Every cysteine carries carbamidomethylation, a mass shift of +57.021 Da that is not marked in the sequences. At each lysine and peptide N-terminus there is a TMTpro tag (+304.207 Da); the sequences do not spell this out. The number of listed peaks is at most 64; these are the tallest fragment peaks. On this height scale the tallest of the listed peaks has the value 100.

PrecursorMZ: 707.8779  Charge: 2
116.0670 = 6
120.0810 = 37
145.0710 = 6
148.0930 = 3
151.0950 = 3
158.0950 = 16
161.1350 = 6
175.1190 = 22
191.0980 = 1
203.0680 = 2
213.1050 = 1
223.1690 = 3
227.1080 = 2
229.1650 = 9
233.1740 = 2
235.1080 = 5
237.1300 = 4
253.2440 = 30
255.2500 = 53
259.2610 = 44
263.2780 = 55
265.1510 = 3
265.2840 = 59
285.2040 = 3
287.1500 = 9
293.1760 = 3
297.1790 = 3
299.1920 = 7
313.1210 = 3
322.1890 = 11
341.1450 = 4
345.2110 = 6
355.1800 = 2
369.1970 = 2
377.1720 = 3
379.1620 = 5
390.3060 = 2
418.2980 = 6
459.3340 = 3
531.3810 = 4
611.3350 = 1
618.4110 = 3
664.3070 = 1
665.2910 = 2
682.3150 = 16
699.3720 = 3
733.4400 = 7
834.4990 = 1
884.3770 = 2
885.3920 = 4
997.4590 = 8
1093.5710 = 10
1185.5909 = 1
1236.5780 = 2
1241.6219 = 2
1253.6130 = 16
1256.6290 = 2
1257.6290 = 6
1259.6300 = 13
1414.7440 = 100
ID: IISDTSGDFR - 99%
Modified residues: only the fixed ones
Elemental formula: C55[13C]7H100N14[15N]2O21
Calculated mass: 1413.7424 Da
Precursor error: -0.8 ppm
Explained intensity: 39%
Residues the ladder does not order: S6-D8
Explained peaks: 120.08 [imm F] | 158.10 [y1-NH3] | 175.12 [y1] | 322.19 [y2] | 390.31 [a1] | 418.30 [b1] | 531.38 [b2] | 618.41 [b3] | 664.31 [y6-H2O] | 665.29 [y6-NH3] | 682.32 [y6] | 699.37 [parent-NH3 2+] | 733.44 [b4] | 834.50 [b5] | 884.38 [y8] | 997.46 [y9] | 1093.57 [b8] | 1414.74 [parent]

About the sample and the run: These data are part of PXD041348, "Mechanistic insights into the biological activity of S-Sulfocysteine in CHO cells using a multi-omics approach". Organism: Cricetulus griseus. Sample conditions: run type: fraction series; strain: CHO-K1 GS; material: cells; extract: tryptic peptides, high pH reversed-phase fraction; fraction: fraction 2. The proteins had been digested by trypsin. Which instrument? timsTOF Pro.